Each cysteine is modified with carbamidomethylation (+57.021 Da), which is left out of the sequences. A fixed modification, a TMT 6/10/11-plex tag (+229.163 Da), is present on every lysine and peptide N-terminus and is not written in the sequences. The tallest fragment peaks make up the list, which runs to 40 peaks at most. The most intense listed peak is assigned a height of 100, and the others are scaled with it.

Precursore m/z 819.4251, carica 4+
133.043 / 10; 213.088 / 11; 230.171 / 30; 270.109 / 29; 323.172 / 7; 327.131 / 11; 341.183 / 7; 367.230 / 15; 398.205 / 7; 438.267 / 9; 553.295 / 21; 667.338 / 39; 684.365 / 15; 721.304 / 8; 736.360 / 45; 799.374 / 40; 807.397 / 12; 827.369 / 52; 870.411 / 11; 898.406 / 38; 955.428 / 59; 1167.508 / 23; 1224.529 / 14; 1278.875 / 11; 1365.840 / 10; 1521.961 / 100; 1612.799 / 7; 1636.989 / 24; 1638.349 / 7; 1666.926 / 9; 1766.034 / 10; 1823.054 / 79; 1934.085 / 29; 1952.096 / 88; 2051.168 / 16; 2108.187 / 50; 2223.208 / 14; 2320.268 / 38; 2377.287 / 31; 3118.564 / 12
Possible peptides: {"HADNCAGPDGVEGEN[Deamidated]GGETKKSK": 0.98}
Modifications: deamidation on N15; Molecular formula: C125[13C]16H228N34[15N]4O48S; Mass error: +0.2 ppm; Share of listed intensity explained: 86%; Cleavages seen: 16 of 22; Protein's organism: Homo sapiens
Peak labels:
ion	m/z
y(8)	1521.961
y(12)	1952.096
y(11)	1823.054
b(7)	955.428
b(5)	827.369
y(14)	2108.187
a(5)	799.374
b(4)	667.338
y(16)	2320.268
b(6)	898.406
y(17)	2377.287
intact tag	230.171
internal GPD	270.109
y(12)-H2O	1934.085
y(9)	1636.989
b(9)	1167.508
b(3)	553.295
y(13)	2051.168
b(1)	367.230
y(15)	2223.208
b(10)	1224.529
internal GPDG	327.131
a(6)	870.411
internal PD	213.088
y(5)	1278.875
y(10)	1766.034
C(cam) immonium	133.043
b(2)	438.267

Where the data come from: The sample is from Homo sapiens. Sample conditions: strain: iPSC line with NKX2-1 GFP and SFTPC tdTomato reporters; material: iPSC-derived alveolar epithelial type 2 cells; genotype: doxycycline-inducible KRAS G12D in AAVS1; extract: whole proteome; tmt mix: doxycycline vs vehicle. The proteins had been digested by trypsin. What were the spectra measured on? Q Exactive HF-X. These are deconvoluted peaks, so an ion of higher charge, the precursor included, can appear at its 1+ m/z.